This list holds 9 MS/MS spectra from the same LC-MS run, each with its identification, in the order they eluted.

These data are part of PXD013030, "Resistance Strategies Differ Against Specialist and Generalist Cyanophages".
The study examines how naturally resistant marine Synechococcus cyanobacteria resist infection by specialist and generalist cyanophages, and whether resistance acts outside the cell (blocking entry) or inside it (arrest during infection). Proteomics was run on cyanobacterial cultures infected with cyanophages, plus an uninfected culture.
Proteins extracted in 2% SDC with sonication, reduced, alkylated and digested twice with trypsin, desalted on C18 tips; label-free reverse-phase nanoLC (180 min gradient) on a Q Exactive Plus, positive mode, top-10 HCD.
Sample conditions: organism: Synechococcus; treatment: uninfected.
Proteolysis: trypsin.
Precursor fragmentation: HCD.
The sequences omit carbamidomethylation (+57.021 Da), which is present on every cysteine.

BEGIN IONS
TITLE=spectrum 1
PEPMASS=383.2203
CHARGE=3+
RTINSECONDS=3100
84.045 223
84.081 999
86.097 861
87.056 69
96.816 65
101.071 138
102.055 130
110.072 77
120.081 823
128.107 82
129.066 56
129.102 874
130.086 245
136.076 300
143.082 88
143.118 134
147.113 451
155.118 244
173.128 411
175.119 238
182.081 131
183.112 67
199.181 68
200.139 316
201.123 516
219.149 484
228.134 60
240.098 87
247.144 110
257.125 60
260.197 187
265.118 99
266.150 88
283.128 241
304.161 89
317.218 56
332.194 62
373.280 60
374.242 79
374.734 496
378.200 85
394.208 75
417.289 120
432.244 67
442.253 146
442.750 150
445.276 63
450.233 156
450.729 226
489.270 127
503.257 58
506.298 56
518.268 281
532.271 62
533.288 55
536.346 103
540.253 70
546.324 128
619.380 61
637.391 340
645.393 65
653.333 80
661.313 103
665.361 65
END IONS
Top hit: FVQQVEAAKK
Chance of being right: 99%
Not ruled out: none found
Peak assignments: 147.11 y1, 546.32 y5, 645.39 y6, 247.14 b2, 503.26 b4, 129.10 y1-H2O, 130.09 y1-NH3, 442.25 y8-H2O^2+, 442.75 y8-NH3^2+, 219.15 a2, 84.05 imm E-H2O, 84.08 imm K-NH3, 101.07 imm Q, 102.06 imm E, 120.08 imm F

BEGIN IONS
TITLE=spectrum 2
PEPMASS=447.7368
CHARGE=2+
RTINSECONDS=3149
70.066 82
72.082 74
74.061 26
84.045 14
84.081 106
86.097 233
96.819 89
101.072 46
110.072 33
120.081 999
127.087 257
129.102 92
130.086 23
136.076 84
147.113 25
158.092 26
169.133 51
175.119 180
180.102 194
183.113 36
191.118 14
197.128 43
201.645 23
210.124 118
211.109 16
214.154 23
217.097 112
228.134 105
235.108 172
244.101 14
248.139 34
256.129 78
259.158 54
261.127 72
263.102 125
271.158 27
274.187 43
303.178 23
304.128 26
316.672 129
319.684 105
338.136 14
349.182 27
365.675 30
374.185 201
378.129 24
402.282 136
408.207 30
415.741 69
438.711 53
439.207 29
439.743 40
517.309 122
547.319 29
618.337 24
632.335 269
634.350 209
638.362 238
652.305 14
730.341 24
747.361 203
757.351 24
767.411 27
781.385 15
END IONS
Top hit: LM(ox)SVVSSR
Chance of being right: 90%
Not ruled out: none found
Peak assignments: 175.12 y1, 349.18 y3, 547.32 y5, 634.35 y6, 781.39 y7, 261.13 b2, 158.09 y1-NH3, 197.13 b2-CH4SO, 415.74 precursor-CH4SO^2+, 72.08 imm V, 86.10 imm L/I

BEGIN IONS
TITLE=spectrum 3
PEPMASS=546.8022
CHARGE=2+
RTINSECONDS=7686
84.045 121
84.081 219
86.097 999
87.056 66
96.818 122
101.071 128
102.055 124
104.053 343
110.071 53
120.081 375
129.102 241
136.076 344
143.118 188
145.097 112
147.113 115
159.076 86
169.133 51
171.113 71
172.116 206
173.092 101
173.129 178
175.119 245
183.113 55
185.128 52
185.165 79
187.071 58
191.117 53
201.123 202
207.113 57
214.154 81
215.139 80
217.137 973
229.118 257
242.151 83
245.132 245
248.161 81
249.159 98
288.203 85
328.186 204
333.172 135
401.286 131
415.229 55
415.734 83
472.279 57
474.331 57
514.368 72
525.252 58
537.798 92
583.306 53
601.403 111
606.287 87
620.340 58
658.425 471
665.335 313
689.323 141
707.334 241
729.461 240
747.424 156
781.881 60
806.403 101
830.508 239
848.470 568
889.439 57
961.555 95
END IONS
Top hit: MLTGTDLLTK
Chance of being right: 99%
Not ruled out: none found
Peak assignments: 147.11 y1, 248.16 y2, 474.33 y4, 747.42 y7, 848.47 y8, 961.56 y9, 245.13 b2, 129.10 y1-H2O, 415.73 y8-H2O^2+, 472.28 y9-H2O^2+, 217.14 a2, 537.80 precursor-H2O^2+, 84.08 imm K-NH3, 86.10 imm L/I, 104.05 imm M

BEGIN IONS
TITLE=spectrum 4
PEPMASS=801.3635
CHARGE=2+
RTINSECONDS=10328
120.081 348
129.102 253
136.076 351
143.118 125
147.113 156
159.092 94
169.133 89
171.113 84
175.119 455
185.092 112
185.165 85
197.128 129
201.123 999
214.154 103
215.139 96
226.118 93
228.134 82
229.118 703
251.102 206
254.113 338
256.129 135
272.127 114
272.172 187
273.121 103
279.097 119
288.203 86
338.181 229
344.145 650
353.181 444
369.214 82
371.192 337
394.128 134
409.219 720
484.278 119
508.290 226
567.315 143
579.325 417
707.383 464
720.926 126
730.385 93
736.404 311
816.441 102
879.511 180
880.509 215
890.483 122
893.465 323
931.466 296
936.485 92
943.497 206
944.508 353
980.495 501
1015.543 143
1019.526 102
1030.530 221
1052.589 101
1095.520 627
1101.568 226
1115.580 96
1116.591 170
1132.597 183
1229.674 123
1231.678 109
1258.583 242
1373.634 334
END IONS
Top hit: DLDYDSWQAVAYR
Chance of being right: 99%
Not ruled out: none found
Peak assignments: 175.12 y1, 338.18 y2, 409.22 y3, 508.29 y4, 579.33 y5, 707.38 y6, 893.47 y7, 980.50 y8, 1095.52 y9, 1258.58 y10, 229.12 b2, 344.15 b3, 201.12 a2, 143.12 AV-CO internal, 171.11 AV internal, 251.10 DY-CO internal, 279.10 DY internal, 394.13 DYD internal, 136.08 imm Y, 159.09 imm W

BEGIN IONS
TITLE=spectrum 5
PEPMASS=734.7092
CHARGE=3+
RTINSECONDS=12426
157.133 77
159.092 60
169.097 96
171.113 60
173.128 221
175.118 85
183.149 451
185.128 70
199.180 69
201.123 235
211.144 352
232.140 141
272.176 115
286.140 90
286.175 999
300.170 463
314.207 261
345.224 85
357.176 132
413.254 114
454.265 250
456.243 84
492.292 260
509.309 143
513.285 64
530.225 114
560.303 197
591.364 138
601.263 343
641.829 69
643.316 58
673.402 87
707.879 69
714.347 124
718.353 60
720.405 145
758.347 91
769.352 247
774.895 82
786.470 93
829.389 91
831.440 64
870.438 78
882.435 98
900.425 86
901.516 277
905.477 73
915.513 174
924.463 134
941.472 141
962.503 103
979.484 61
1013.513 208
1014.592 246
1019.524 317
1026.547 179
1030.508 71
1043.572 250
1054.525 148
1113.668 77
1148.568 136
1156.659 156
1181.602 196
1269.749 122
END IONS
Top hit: LGMSDLGPVALEGGGQEVFLGR
Chance of being right: 99%
Not ruled out: none found
Peak assignments: 175.12 y1, 232.14 y2, 345.22 y3, 492.29 y4, 591.36 y5, 720.41 y6, 905.48 y8, 962.50 y9, 1019.52 y10, 1148.57 y11, 171.11 b2, 870.44 b9, 941.47 b10, 831.44 y7-NH3

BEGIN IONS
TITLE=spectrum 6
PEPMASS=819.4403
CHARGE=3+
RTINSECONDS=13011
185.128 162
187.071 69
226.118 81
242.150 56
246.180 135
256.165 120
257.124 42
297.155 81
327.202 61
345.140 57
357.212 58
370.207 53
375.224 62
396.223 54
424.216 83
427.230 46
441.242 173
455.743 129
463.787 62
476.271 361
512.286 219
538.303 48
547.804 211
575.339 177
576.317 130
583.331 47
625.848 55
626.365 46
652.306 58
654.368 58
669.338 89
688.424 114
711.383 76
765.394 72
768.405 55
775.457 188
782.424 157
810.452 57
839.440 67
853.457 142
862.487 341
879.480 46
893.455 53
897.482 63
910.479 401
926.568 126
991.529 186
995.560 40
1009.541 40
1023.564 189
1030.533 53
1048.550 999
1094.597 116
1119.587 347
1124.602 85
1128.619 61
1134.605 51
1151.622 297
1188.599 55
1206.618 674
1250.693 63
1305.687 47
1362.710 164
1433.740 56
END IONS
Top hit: LAAANPMLAGLAGVSAGESSLVTEVK
Chance of being right: 99%
Not ruled out: none found
Peak assignments: 246.18 y2, 375.22 y3, 476.27 y4, 575.34 y5, 688.42 y6, 775.46 y7, 862.49 y8, 991.53 y9, 1048.55 y10, 1119.59 y11, 1206.62 y12, 1305.69 y13, 1362.71 y14, 1433.74 y15, 185.13 b2, 256.17 b3, 327.20 b4, 441.24 b5, 538.30 b6, 669.34 b7, 782.42 b8, 853.46 b9, 910.48 b10, 1023.56 b11, 1094.60 b12, 1151.62 b13, 1250.69 b14, 357.21 y3-H2O, 1030.53 y10-H2O, 1188.60 y12-H2O, 424.22 b5-NH3, 652.31 b7-NH3, 765.39 b8-NH3, 893.46 b10-NH3, 1134.61 b13-NH3, 187.07 GE internal, 242.15 LAG internal, 257.12 AAN internal, 345.14 SAGE internal

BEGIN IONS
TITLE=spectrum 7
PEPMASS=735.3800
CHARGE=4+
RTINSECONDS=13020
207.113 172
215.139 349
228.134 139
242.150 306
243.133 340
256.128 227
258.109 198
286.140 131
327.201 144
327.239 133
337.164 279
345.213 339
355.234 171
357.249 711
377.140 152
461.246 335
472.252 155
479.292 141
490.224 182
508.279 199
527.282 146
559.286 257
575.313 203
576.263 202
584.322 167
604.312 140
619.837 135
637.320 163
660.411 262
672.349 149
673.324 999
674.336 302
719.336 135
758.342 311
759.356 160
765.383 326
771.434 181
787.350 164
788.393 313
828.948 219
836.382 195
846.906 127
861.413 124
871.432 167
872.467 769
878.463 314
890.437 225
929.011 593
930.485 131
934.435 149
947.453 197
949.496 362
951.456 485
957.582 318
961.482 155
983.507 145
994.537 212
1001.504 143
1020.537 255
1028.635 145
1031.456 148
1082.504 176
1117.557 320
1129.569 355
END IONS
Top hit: VVQEAFNYMLSDAAQDKAPSLGFVPLK
Chance of being right: 90%
Not ruled out: none found
Peak assignments: 357.25 y3, 660.41 y6, 957.58 y9, 479.29 y9^2+, 771.43 y15^2+, 828.95 y16^2+, 872.47 y17^2+, 929.01 y18^2+, 994.54 y19^2+, 871.43 y24^3+, 327.20 b3, 527.28 b5, 788.39 b7, 951.46 b8, 1082.50 b9, 934.44 b8-NH3, 947.45 b17-NH3^2+, 256.13 APS internal, 258.11 DAA internal

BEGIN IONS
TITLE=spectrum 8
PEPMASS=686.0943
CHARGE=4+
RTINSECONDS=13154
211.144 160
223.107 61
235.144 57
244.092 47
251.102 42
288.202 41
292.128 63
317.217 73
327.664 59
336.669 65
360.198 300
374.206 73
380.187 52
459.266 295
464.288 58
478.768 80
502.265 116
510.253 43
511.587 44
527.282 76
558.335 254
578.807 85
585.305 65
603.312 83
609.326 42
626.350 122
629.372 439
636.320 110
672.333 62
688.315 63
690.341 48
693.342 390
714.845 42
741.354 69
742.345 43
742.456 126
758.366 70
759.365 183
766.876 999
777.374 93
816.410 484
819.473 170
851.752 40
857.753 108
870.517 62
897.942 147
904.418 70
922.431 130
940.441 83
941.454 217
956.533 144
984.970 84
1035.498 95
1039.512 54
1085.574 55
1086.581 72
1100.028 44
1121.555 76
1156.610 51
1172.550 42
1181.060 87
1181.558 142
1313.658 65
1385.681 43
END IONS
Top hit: AVPIYQTSSYVFNDAEHGANLFGLK
Chance of being right: 99%
Not ruled out: none found
Peak assignments: 317.22 y3, 464.29 y4, 819.47 y8, 956.53 y9, 478.77 y9^2+, 1085.57 y10, 1156.61 y11, 578.81 y11^2+, 636.32 y12^2+, 1385.68 y13, 693.34 y13^2+, 766.88 y14^2+, 511.59 y14^3+, 816.41 y15^2+, 897.94 y16^2+, 941.45 y17^2+, 984.97 y18^2+, 1035.50 y19^2+, 1181.06 y21^2+, 857.75 y23^3+, 758.37 y14-NH3^2+, 1172.55 y21-NH3^2+, 211.14 PI internal, 223.11 SY-CO internal, 251.10 SY internal, 292.13 YQ internal, 374.21 PIY internal, 502.27 PIYQ internal, 603.31 PIYQT internal, 690.34 PIYQTS internal, 1181.56 y21^2+ isotope
Probable second peptide in the scan: GLDQLVTLESEQIAVVGAGR (3+), giving 360.20 y4, 459.27 y5, 527.28 b5, 558.34 y6, 626.35 b6, 629.37 y7, 742.46 y8, 870.52 y9, 1086.58 y11, 1313.66 b12

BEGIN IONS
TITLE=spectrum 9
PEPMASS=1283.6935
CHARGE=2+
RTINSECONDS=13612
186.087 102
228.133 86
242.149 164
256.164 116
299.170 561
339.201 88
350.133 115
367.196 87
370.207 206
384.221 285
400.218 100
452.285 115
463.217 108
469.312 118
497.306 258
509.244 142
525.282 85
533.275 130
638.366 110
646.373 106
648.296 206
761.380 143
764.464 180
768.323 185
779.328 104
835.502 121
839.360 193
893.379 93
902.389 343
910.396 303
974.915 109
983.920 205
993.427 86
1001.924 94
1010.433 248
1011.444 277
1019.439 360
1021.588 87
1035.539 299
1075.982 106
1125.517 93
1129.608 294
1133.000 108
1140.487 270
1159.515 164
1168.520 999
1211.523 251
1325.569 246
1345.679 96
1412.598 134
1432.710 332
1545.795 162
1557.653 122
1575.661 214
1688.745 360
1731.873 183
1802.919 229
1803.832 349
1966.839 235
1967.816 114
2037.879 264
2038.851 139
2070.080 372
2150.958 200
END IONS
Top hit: AALQLPGIAWISSEPDATVLTDVAK
Chance of being right: 90%
Not ruled out: none found
Peak assignments: 646.37 y6, 1129.61 y11, 1345.68 y13, 1432.71 y14, 1545.80 y15, 1731.87 y16, 1802.92 y17, 2070.08 y20, 1035.54 y20^2+, 256.16 b3, 384.22 b4, 497.31 b5, 764.46 b8, 835.50 b9, 1021.59 b10, 367.20 b4-NH3, 469.31 a5, 242.15 GIA internal, 339.20 QLP internal, 452.29 LQLP internal, 525.28 PGIAW internal, 638.37 PGIAWI internal
Probable second peptide in the scan: SNHGLSGDAATEANSYIDYAINALT (2+), giving 509.24 b5, 768.32 b8, 839.36 b9, 910.40 b10, 1011.44 b11, 1140.49 b12, 1211.52 b13, 1325.57 b14, 1412.60 b15, 1575.66 b16, 1688.75 b17, 1966.84 b19, 2037.88 b20, 2150.96 b21